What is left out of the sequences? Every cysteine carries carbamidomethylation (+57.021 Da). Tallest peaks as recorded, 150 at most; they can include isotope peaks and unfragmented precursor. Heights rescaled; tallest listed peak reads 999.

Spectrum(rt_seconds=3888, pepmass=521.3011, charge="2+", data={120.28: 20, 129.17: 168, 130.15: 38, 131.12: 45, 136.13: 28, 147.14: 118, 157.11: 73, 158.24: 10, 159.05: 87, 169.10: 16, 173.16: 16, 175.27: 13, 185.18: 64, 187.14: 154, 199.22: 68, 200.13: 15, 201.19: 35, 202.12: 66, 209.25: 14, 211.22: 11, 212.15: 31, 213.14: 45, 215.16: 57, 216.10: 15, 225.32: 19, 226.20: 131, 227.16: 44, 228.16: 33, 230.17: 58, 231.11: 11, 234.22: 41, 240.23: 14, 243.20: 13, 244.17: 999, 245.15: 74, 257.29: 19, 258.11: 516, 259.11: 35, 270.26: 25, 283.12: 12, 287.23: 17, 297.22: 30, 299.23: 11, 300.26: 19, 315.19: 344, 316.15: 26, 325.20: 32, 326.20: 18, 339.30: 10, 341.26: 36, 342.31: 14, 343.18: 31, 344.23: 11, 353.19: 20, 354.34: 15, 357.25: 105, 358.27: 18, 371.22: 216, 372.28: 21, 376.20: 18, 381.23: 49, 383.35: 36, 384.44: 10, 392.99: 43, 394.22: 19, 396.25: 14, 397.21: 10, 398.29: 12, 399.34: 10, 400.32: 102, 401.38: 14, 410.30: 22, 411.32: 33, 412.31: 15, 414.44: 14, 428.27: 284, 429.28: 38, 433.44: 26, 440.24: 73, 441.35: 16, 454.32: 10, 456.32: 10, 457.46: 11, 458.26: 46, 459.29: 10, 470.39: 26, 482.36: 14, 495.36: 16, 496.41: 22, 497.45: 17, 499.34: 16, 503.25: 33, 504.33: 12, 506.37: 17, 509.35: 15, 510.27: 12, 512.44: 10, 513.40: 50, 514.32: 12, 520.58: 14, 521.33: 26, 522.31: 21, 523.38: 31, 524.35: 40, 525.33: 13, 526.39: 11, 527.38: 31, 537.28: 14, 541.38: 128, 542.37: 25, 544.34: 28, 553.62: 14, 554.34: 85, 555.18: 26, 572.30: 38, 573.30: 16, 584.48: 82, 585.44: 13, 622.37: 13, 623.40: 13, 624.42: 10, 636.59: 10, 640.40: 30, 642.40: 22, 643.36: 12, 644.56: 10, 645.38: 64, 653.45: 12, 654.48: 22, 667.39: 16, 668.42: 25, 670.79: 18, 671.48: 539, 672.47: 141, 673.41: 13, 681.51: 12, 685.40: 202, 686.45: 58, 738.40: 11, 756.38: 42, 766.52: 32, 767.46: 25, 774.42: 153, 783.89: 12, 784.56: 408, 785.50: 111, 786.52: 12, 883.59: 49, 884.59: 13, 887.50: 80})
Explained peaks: {"147.14": "y1 +K", "244.17": "y2 +P", "357.25": "y3 +I", "470.39": "y4 +L", "584.48": "y5 +N", "671.48": "y6 +S", "784.56": "y7 +L", "883.59": "y8 +V", "159.05": "b1 +(carb)-D", "258.11": "b2 +V", "371.22": "b3 +L", "458.26": "b4 +S", "572.30": "b5 +N", "685.40": "b6 +L", "129.17": "y1-H2O", "226.20": "y2-H2O", "766.52": "y7-H2O", "440.24": "b4-H2O", "554.34": "b5-H2O", "668.42": "b6-NH3", "131.12": "a1", "230.17": "a2", "343.18": "a3", "544.34": "a5", "358.27": "y3 iso1", "372.28": "b3 iso1", "441.35": "b4-H2O iso1", "459.29": "b4 iso1", "573.30": "b5 iso1", "585.44": "y5 iso1", "672.47": "y6 iso1", "686.45": "b6 iso1", "785.50": "y7 iso1", "884.59": "y8 iso1"}
Matches:
1) (carb)-DVLSNLIPK (prob. 80%)
Observed mass: 1040.588 Da

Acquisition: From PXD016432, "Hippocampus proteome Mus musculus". The analysed material came from Mus musculus. The digestion used trypsin. Instrument: Orbitrap Fusion ETD, HCD. Fragments were measured at unit resolution, so match them within 0.5 m/z.